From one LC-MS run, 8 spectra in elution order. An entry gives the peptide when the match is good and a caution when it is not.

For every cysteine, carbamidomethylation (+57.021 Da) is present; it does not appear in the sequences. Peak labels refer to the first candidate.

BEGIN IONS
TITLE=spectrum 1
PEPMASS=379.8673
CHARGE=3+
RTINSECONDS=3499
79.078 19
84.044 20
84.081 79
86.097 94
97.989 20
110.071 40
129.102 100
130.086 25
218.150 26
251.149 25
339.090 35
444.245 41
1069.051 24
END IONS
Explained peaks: {"Imm-E-H2O": 84.04, "Imm-K-NH3": 84.08, "Imm-L/I": 86.10, "Imm-H": 110.07, "y1-H2O+": 129.10, "y1-NH3+": 130.09, "y2+": 218.15, "b2+": 251.15, "y4+": 444.25}
Top candidate: LHETNVPEAK (confidence 90%)

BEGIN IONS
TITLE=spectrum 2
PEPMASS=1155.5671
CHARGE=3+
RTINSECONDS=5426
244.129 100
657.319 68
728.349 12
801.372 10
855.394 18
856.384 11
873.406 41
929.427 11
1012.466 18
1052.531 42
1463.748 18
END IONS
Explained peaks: {"y2+": 244.13, "y7+": 657.32, "y8+": 728.35, "b9-H2O+": 855.39, "b9-NH3+": 856.38, "b9+": 873.41, "y12+": 1052.53, "y17+": 1463.75}
Top candidate: AQQSQSSGVPGTNTTTQGATVPSAGVPAGVAPGGTTPQ (confidence 60%) / another sequence or form (confidence 40%)

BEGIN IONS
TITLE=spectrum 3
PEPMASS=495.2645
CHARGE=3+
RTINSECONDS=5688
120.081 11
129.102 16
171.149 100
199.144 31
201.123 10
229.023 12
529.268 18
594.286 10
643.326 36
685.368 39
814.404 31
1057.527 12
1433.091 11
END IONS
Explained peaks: {"Imm-F": 120.08, "a2+": 171.15, "b2+": 199.14, "internal SI": 201.12, "y8++": 529.27, "y10++": 643.33, "y5+": 685.37, "y6+": 814.40, "y8+": 1057.53}
Top candidate: VVVEDKEYSIFR (confidence 90%)

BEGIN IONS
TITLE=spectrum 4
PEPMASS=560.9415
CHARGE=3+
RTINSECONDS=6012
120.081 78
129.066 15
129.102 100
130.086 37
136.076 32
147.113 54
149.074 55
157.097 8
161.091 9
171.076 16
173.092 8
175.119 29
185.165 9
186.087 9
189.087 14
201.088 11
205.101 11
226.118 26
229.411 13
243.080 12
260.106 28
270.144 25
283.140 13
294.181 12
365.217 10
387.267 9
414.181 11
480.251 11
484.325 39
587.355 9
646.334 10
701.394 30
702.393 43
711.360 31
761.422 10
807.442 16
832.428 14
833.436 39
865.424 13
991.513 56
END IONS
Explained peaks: {"Imm-F": 120.08, "y1-H2O+": 129.10, "y1-NH3+": 130.09, "y1+": 147.11, "b2-NH3+": 243.08, "b2+": 260.11, "y2+": 294.18, "y3+": 365.22, "y4+": 480.25, "y13++": 711.36, "y7-H2O+": 761.42, "y9+": 991.51}
Top candidate: MQMGNKPDSLVDAFK (confidence 90%)

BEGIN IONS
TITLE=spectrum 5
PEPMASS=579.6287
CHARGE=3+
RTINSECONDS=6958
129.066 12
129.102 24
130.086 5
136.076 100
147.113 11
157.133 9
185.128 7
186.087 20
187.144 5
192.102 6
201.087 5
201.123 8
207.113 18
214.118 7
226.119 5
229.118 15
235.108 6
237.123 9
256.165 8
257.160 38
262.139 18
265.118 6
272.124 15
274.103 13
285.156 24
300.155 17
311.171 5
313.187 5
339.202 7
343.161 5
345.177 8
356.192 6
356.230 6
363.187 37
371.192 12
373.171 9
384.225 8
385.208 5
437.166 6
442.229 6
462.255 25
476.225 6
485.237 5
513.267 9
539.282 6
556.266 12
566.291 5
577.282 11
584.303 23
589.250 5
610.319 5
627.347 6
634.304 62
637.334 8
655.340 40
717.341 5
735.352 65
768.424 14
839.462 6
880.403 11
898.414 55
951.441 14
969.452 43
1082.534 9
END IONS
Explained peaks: {"b2+": 129.07, "y1-H2O+": 129.10, "y1-NH3+": 130.09, "Imm-Y": 136.08, "y1+": 147.11, "internal AI-CO": 157.13, "internal AI": 185.13, "b3+": 186.09, "internal EA": 201.09, "internal VT": 201.12, "internal AY-CO": 207.11, "internal GGV": 214.12, "internal VE": 229.12, "internal AY": 235.11, "internal YT-CO": 237.12, "internal GVV": 256.17, "a4+": 257.16, "y2+": 262.14, "internal YT": 265.12, "internal EAA": 272.12, "internal TGD": 274.10, "b4+": 285.16, "internal VEA": 300.16, "internal GGVV": 313.19, "y3-H2O+": 345.18, "a5+": 356.23, "y3+": 363.19, "internal VEAA": 371.19, "internal TGDV": 373.17, "b5+": 384.23, "internal GVVE": 385.21, "internal YTGD": 437.17, "y4+": 462.26, "y9-H2O++": 476.23, "b6+": 513.27, "b7-H2O+": 566.29, "y5+": 577.28, "b7+": 584.30, "a8+": 627.35, "y6+": 634.30, "b8-H2O+": 637.33, "b8+": 655.34, "y7-H2O+": 717.34, "y7+": 735.35, "b9+": 768.42, "b10+": 839.46, "y8-H2O+": 880.40, "y8+": 898.41, "y9-H2O+": 951.44, "y9+": 969.45, "y10+": 1082.53}
Top candidate: AGGVVEAAIAYTGDVTDK (confidence 99%)

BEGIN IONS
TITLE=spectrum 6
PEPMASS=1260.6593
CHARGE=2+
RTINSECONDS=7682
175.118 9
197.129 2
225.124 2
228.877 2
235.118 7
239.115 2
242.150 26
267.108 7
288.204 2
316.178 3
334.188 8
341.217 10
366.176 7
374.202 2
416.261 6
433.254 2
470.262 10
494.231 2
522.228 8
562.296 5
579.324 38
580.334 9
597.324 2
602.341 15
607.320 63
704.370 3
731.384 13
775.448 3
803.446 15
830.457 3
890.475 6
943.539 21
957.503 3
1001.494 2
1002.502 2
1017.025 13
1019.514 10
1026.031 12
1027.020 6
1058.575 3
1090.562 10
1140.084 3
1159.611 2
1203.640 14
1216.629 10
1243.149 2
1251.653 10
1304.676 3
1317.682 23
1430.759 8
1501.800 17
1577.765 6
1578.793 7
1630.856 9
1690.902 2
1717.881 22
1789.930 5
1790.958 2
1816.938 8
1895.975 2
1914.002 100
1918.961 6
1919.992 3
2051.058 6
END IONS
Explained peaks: {"y1+": 175.12, "internal PV": 197.13, "b2-NH3+": 225.12, "internal HP": 235.12, "internal EH-CO": 239.12, "b2+": 242.15, "internal EH": 267.11, "y2+": 288.20, "internal HPV": 334.19, "b3+": 341.22, "internal VEH": 366.18, "y3+": 416.26, "b4+": 470.26, "a5+": 579.32, "internal PVSEAI": 597.32, "y4+": 602.34, "b5+": 607.32, "b6+": 704.37, "y5+": 731.38, "a7+": 775.45, "b7+": 803.45, "y6+": 830.46, "b8+": 890.48, "y7+": 943.54, "y17++": 957.50, "b9-H2O+": 1001.49, "b9-NH3+": 1002.50, "y18-H2O++": 1017.03, "b9+": 1019.51, "y18++": 1026.03, "y8+": 1058.58, "b10+": 1090.56, "y20++": 1140.08, "y9+": 1159.61, "b11+": 1203.64, "y10+": 1216.63, "p-H2O++": 1251.65, "b12+": 1304.68, "y11+": 1317.68, "y12+": 1430.76, "y13+": 1501.80, "b15+": 1577.77, "y14+": 1630.86, "y15+": 1717.88, "b17+": 1789.93, "y16+": 1816.94, "y17-H2O+": 1895.98, "y17+": 1914.00, "b18+": 1918.96, "y18+": 2051.06}
Top candidate: LQVEHPVSEAITGTDLVEWQLR (confidence 99%)

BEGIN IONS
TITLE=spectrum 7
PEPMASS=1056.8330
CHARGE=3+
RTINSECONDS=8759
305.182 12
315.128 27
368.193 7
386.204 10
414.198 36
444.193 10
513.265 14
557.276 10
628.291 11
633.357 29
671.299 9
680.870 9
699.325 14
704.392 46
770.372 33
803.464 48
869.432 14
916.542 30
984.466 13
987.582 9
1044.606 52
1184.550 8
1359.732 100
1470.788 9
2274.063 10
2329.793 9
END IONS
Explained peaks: {"y3+": 305.18, "b4+": 315.13, "a5+": 386.20, "b5+": 414.20, "internal QPSM": 444.19, "b6+": 513.27, "internal PSMGAI": 557.28, "b7+": 628.29, "y6+": 633.36, "b8+": 699.33, "y7+": 704.39, "b9+": 770.37, "y8+": 803.46, "b10+": 869.43, "y9+": 916.54, "b11+": 984.47, "y10+": 987.58, "y11+": 1044.61, "y14+": 1359.73}
Top candidate: AGADVVDAAVDSMSGM[Oxidation]TSQPSMGAIVASLQGTK (confidence 60%) / AGADVVDAAVDSM[Oxidation]SGMTSQPSMGAIVASLQGTK (confidence 40%)

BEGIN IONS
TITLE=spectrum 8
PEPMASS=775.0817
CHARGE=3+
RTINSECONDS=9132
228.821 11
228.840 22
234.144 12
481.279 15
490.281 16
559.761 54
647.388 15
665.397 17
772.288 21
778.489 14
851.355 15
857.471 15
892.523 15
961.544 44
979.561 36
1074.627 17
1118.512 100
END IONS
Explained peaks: {"y2+": 234.14, "b9-H2O++": 481.28, "b9++": 490.28, "y10++": 559.76, "b6-H2O+": 647.39, "b6+": 665.40, "y7+": 851.36, "b8+": 892.52, "b9-H2O+": 961.54, "b9+": 979.56, "b10-H2O+": 1074.63, "y10+": 1118.51}
Top candidate: THVITILNSLLPGLDCNDISK (confidence 90%)

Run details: This sample is of Caenorhabditis elegans origin. Young adult worms sonicated in PTS buffer; biotinylated proteins enriched on streptavidin agarose; reduced, alkylated, trypsin digested, detergent removed, C18 desalted. Sample details: material: whole animals, neuronal proteins labelled by TurboID; genotype: pkc-1(nj3) loss of function; pan-neuronal TurboID; time: young adult; extract: streptavidin-enriched proteins, total peptides. The peptides result from digestion with trypsin. Fragmentation was carried out by HCD, with Q Exactive HF as the instrument.